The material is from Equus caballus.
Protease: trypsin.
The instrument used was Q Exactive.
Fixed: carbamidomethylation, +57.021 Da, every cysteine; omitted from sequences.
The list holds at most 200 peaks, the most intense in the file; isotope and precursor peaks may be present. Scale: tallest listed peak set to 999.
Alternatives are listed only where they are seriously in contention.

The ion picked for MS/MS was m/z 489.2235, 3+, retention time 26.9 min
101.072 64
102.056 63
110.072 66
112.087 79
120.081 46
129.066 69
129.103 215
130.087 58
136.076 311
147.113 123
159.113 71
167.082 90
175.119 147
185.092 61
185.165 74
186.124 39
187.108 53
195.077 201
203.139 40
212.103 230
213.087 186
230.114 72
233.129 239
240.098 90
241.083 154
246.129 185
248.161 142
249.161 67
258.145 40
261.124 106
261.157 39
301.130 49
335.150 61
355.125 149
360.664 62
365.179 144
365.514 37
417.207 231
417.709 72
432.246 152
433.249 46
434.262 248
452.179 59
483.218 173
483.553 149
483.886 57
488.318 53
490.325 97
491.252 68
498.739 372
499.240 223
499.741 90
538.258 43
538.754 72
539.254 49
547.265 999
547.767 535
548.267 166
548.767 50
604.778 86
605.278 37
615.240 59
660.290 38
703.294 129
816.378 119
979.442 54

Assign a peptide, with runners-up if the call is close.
{"QEDPYLNDRCR": 0.99}

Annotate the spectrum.
101.072: a1
102.056: imm(E)
112.087: imm(R-NH3)
136.076: imm(Y)
175.119: y1
185.092: int. DP-CO
213.087: int. DP
230.114: a2
233.129: int. PY-CO
240.098: b2-H2O
241.083: b2-NH3
246.129: y3++
261.124: int. PY
335.150: y2
355.125: b3-H2O
360.664: y5++
365.179: y8+++
365.514: y8+++ isotope
417.207: y6++
417.709: y6++ isotope
452.179: b4-H2O
483.218: p-H2O+++
483.553: p-H2O+++ isotope
483.886: p-H2O+++ 2nd isotope
491.252: y3
498.739: y7++
499.240: y7++ isotope
499.741: y7++ 2nd isotope
538.258: y8-H2O++
538.754: y8-NH3++
539.254: y8-NH3++ isotope
547.265: y8++
547.767: y8++ isotope
548.267: y8++ 2nd isotope
548.767: y8++ 3rd isotope
604.778: y9++
605.278: y9++ isotope
615.240: b5-H2O
660.290: y10-H2O++
703.294: y5-NH3
816.378: y6-NH3
979.442: y7-NH3